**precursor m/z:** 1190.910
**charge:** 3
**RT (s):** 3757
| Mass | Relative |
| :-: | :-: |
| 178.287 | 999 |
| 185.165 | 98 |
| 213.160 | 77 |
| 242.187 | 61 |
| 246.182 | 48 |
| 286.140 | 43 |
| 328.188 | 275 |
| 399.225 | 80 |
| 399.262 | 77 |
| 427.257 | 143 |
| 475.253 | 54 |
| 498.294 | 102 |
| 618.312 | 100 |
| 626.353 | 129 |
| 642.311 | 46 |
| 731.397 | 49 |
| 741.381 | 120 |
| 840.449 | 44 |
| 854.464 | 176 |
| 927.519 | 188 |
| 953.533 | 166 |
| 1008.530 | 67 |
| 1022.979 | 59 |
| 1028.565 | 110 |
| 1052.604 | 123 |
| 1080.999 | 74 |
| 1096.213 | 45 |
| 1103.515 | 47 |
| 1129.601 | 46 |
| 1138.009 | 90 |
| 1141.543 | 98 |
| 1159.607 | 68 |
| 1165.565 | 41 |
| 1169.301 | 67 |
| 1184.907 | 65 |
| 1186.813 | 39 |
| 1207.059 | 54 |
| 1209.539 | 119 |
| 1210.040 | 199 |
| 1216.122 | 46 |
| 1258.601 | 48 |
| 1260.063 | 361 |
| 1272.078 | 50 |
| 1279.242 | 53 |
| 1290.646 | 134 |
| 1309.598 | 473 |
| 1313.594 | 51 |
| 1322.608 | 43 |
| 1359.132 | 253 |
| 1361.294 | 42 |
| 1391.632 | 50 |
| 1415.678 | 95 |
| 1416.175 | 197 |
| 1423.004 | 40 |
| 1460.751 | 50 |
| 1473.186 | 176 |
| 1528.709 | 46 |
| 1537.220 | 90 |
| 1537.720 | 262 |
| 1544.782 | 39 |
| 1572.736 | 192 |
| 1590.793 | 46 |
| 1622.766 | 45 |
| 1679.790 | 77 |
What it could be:
* LVDVAQDLVVTE[Methyl]DDC[Carbamidomethyl]GTHEGIMMTPVIE[Methyl]GGDVK: 0.80
Fragment annotation:
1309.60	y24^2+
1260.06	y23^2+
328.19	b3
1537.72	y28^2+ iso1
1359.13	y25^2+
1210.04	y22^2+ iso1
1416.18	y26^2+ iso1
1572.74	y29^2+
927.52	y9
854.46	b8
1473.19	y27^2+
953.53	b9
427.26	b4
1290.65	y12
626.35	b6
1052.60	b10
741.38	b7
1209.54	y22^2+
1028.57	y10
498.29	b5
618.31	y6
185.17	a2
1415.68	y26^2+
1138.01	y21^2+
1537.22	y28^2+
399.26	a4
213.16	b2
1679.79	y31^2+
1159.61	y11
1184.91	prec-18^3+
1022.98	y19^2+
475.25	y5
1313.59	b24-18^2+
1460.75	y14
1272.08	b23^2+
731.40	y7
246.18	y2
1528.71	y28-17^2+
1322.61	b24^2+
286.14	int. DVA

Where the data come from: The sample originates from Escherichia coli. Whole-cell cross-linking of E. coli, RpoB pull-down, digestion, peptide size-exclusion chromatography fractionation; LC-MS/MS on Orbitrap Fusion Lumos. Recorded for this sample: fraction: peptide SEC fraction 5. Peptides were produced with trypsin as the protease. Recorded with HCD fragmentation (instrument: Orbitrap Fusion Lumos).